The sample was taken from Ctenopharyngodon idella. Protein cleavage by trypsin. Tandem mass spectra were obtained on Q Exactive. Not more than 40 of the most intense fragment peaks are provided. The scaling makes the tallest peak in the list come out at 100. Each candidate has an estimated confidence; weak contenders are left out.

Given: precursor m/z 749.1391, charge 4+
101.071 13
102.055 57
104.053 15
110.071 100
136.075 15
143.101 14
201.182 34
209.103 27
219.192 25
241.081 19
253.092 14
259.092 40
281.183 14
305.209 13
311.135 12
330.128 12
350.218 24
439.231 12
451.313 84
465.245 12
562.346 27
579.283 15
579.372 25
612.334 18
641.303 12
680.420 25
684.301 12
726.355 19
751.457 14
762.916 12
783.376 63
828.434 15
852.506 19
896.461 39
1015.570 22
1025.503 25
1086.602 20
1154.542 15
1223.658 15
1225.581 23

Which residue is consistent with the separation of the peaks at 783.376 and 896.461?
gap=113.085; residue=leucine or isoleucine (L/I); residue mass=113.084

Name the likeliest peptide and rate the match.
VIHDNFGIEEALMTTVHAYTATQK(itraq8), probability 99%

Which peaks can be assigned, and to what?
imm Q at 101.071, imm E at 102.055, imm M at 104.053, imm H at 110.071, imm Y at 136.075, int HA at 209.103, int EE-18 at 241.081, int HD at 253.092, int EE at 259.092, whole tag at 305.209, int EEA at 330.128, b3 at 350.218, int TTVH at 439.231, y1 at 451.313, b4 at 465.245, y2-17 at 562.346, b5 at 579.283, y2 at 579.372, y8(2+) at 612.334, y3 at 680.420, b6 at 726.355, y4 at 751.457, y11(2+) at 762.916, b7 at 783.376, y12(2+) at 828.434, y5 at 852.506, b8 at 896.461, y6 at 1015.570, b9 at 1025.503, y7 at 1086.602, b10 at 1154.542, y8 at 1223.658, b11 at 1225.581